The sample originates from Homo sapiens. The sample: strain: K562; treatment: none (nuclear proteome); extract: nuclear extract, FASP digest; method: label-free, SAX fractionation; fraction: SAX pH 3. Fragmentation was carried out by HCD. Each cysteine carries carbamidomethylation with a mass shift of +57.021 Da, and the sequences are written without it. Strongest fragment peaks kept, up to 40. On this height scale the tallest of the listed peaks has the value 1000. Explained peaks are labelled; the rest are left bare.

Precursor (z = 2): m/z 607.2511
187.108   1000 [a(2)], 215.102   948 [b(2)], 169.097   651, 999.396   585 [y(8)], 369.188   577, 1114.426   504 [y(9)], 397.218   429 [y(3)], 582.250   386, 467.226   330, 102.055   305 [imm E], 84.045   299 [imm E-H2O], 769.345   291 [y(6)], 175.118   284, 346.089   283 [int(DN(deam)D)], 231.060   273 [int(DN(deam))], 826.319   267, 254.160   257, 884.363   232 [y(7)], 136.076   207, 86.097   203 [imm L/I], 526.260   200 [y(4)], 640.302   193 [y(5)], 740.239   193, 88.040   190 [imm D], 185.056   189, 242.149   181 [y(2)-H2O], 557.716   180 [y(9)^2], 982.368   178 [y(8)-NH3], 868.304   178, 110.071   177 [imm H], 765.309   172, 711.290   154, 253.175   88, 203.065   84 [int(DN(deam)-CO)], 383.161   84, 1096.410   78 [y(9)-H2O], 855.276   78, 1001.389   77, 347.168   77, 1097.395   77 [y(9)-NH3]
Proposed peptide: VDN(deam)DENEHQL
Reliability: 99%
Close rivals: -
Chemical formula: C48H72N14O23
Explained intensity: 62%
Bonds covered: 7 of 9
From protein: Nucleophosmin (NPM1, P06748)
Residues: 33-42
Order taken from the database: H8-L10